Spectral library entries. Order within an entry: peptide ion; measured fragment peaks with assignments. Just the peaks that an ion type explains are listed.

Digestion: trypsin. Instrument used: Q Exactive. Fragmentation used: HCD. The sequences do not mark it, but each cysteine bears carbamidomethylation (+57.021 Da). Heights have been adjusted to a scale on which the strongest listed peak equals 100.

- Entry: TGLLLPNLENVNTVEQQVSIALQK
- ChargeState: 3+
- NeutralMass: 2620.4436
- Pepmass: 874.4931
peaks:
> 185.128	8% (internal IA)
> 198.087	7% (internal NT-H2O)
> 199.180	8% (internal LL-CO)
> 201.123	16% (internal TV)
> 212.103	24% (internal PN)
> 216.098	7% (internal NT)
> 227.175	10% (internal LL)
> 228.134	7% (internal NL)
> 229.118	9% (internal VE)
> 240.098	18% (internal EQ-H2O)
> 242.150	11% (internal LQ)
> 254.150	13% (b3-H2O)
> 257.124	9% (internal QQ)
> 257.160	12% (y2-H2O)
> 258.108	7% (internal EQ)
> 258.145	20% (y2-NH3)
> 272.160	100% (b3)
> 275.171	20% (y2)
> 284.196	10% (internal GLL)
> 325.187	16% (internal LPN)
> 357.177	8% (internal NLE)
> 357.249	24% (a4)
> 367.234	14% (b4-H2O)
> 368.156	12% (internal EQQ-H2O)
> 371.228	6% (y3-NH3)
> 385.244	75% (b4)
> 386.168	7% (internal EQQ)
> 388.255	23% (y3)
> 454.230	19% (internal PNLE)
> 459.292	48% (y4)
> 470.334	27% (a5)
> 480.318	15% (b5-H2O)
> 498.329	43% (b5)
> 498.795	6% (y9-H2O^2)
> 568.273	19% (internal PNLEN)
> 572.376	14% (y5)
> 659.408	57% (y6)
> 667.341	29% (internal PNLENV)
> 758.477	34% (y7)
> 869.517	7% (y8-NH3)
> 886.534	18% (y8)
> 997.567	11% (y9-NH3)
> 1014.595	17% (y9)
> 1126.618	8% (y10-NH3)
> 1143.637	40% (y10)
> 1164.661	9% (b11)
> 1242.707	10% (y11)
> 1343.761	7% (y12)
> 1440.773	6% (y13-NH3)
> 1457.797	10% (y13)
END
Confidence in the match: high

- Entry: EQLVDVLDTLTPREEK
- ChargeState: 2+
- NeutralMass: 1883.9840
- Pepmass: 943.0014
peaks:
> 130.086	7% (y1-NH3)
> 147.113	13% (y1)
> 185.165	17% (internal LV-CO)
> 187.108	7% (internal VD-CO)
> 187.144	9% (internal TL-CO)
> 197.129	8% (internal TL-H2O)
> 213.160	12% (internal LV)
> 215.103	8% (internal VD)
> 215.139	9% (internal TL)
> 240.098	57% (b2-H2O)
> 241.082	11% (b2-NH3)
> 242.150	6% (internal QL)
> 258.108	100% (b2)
> 258.145	6% (y2-H2O)
> 328.187	28% (internal LVD)
> 353.182	77% (b3-H2O)
> 371.192	58% (b3)
> 387.187	16% (y3-H2O)
> 452.250	23% (b4-H2O)
> 470.262	10% (b4)
> 567.278	21% (b5-H2O)
> 585.288	19% (b5)
> 641.326	6% (y5-NH3)
> 658.352	58% (y5)
> 666.346	9% (b6-H2O)
> 684.356	14% (b6)
> 759.399	35% (y6)
> 814.450	8% (y14^2)
> 872.484	17% (y7)
> 933.994	12% (p-H2O^2)
> 973.533	53% (y8)
> 1070.552	5% (y9-H2O)
> 1071.540	5% (y9-NH3)
> 1088.559	61% (y9)
> 1201.643	72% (y10)
> 1300.712	34% (y11)
> 1397.729	6% (y12-H2O)
> 1398.720	9% (y12-NH3)
> 1415.739	78% (y12)
> 1514.807	35% (y13)
> 1627.891	17% (y14)
END
Confidence in the match: high